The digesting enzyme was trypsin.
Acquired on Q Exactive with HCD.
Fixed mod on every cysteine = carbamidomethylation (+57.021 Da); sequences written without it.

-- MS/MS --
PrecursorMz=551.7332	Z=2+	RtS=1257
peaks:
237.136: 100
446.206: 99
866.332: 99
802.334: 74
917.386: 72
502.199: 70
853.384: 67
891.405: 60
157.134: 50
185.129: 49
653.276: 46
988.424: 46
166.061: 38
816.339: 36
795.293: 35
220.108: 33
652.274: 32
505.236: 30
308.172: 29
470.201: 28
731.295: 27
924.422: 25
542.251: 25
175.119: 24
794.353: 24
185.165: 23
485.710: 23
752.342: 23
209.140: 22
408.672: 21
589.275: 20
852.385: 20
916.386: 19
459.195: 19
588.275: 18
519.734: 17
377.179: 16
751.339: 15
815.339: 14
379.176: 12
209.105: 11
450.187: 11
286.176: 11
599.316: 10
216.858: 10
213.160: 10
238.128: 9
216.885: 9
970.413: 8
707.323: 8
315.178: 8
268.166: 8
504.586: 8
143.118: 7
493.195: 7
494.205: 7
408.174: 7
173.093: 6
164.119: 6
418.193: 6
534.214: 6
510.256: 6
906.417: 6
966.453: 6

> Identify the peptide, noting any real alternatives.
VHAGEDDM[Oxidation]GR - very high

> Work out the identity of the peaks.
y1: 175.119
a2: 209.140
b2: 237.136
b3: 308.172
y3-CH4SO: 315.178
y3: 379.176
y9-CH4SO^2: 470.201
y9-H2O^2: 493.195
y4: 494.205
y9^2: 502.199
precursor-CH4SO^2: 519.734
y7-CH4SO: 731.295
y7: 795.293
y8-CH4SO: 802.334
y8: 866.332

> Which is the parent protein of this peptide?
Superoxide dismutase [Cu-Zn] (SOD3, A0AAA9TFG3), residues 239 to 248.

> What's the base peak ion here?
That peak, m/z 237.136, is b2: the first 2 residues (VH), charge 1+.